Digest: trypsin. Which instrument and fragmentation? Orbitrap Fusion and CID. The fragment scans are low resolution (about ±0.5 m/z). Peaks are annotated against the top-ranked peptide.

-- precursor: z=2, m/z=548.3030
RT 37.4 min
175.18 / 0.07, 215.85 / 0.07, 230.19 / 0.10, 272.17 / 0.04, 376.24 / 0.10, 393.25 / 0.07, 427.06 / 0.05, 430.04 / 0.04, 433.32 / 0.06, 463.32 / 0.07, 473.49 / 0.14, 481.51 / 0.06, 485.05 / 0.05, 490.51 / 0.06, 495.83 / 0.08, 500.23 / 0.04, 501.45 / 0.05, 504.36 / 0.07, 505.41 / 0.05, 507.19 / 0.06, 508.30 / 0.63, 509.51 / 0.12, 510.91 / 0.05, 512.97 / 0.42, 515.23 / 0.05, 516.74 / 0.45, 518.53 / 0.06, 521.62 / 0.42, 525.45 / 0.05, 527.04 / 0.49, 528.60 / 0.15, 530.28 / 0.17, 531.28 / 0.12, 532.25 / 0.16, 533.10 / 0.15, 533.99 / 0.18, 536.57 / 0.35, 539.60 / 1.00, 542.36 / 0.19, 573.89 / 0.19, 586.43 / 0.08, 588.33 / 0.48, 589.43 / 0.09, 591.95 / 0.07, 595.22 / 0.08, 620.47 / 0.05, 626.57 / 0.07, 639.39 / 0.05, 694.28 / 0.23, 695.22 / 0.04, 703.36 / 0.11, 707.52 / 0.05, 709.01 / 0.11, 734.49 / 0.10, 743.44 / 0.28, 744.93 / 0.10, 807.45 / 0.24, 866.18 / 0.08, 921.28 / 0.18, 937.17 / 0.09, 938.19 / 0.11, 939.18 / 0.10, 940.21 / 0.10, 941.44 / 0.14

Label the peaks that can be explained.
175.18 y1, 272.17 y2-NH3, 393.25 b1, 501.45 y4, 508.30 b2, 539.60 parent-H2O 2+, 588.33 y5, 589.43 y5 isotope, 595.22 b3, 694.28 b4, 695.22 b4 isotope, 703.36 y6, 807.45 b5

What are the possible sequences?
1. [TMT6plex]-YDSVINR, probability 98%

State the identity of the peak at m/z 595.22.
m/z 595.22 is labelled b3, which refers to the first 3 residues (YDS), charge 1+.

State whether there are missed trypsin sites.
No missed cleavages.

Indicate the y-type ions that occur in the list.
y1, y4, y5 and y6.

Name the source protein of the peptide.
Pre-mRNA cleavage complex 2 protein Pcf11 (PCF11, O94913), residues 1330 to 1336.